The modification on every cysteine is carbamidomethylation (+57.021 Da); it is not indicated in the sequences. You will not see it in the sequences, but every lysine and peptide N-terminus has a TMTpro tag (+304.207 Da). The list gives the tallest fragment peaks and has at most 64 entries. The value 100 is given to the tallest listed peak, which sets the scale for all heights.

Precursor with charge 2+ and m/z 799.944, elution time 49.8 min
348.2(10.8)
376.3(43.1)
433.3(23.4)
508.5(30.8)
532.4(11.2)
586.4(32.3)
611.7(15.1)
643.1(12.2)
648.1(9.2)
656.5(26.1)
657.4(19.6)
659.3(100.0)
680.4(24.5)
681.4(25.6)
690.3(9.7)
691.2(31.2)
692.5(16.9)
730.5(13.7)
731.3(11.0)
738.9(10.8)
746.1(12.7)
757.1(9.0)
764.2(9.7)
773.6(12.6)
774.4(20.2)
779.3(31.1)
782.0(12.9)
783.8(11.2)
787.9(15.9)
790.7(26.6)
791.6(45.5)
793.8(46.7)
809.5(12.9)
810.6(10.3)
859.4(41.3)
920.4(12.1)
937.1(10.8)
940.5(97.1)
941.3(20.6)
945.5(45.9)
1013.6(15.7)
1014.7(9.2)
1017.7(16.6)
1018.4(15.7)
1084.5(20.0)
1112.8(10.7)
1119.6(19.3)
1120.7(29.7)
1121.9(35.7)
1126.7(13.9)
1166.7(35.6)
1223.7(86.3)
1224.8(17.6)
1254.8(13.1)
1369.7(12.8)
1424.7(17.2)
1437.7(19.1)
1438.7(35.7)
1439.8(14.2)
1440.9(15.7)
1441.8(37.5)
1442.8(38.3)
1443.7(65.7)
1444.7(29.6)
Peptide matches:
- AGPEPQELQGIR (0.99)
Modifications: only the fixed ones
Molecular formula: C63[13C]7H116N18[15N]2O22
Calculated mass: 1597.8749 Da
Explained intensity: 33%
Bonds covered: 7 of 11
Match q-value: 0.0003
Protein: Ras and Rab interactor 1 (RIN1, Q13671)
Taxon: Homo sapiens
Observed mass: 1597.873 Da
Residues the ladder does not order: P3-E4, P5-E7, G10-I11
Fragment ions: 586.4 y(5)+ | 940.5 y(8)+ | 1166.7 y(10)+ | 1223.7 y(11)+ | 376.3 b(1)+ | 433.3 b(2)+ | 659.3 b(4)+ | 1013.6 b(7)+ | 1126.7 b(8)+ | 1254.8 b(9)+ | 1424.7 b(11)+ | 348.2 a(1)+ | 941.3 y(8)+ iso1 | 1014.7 b(7)+ iso1 | 1224.8 y(11)+ iso1

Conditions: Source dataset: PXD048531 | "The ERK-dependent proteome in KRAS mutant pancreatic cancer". This one is from Homo sapiens. Conditions of this sample: material: cultured cells; health: pancreatic ductal adenocarcinoma (KRAS mutant); extract: total peptides (global proteome); multiplexed conditions: SCH772984 1 uM vs vehicle (DMSO), 1 h and 24 h; fraction: 8. The peptides come from proteins digested with trypsin. Recorded with CID fragmentation (instrument: Orbitrap Fusion Lumos). MS2 resolution: low (0.5 m/z tolerance).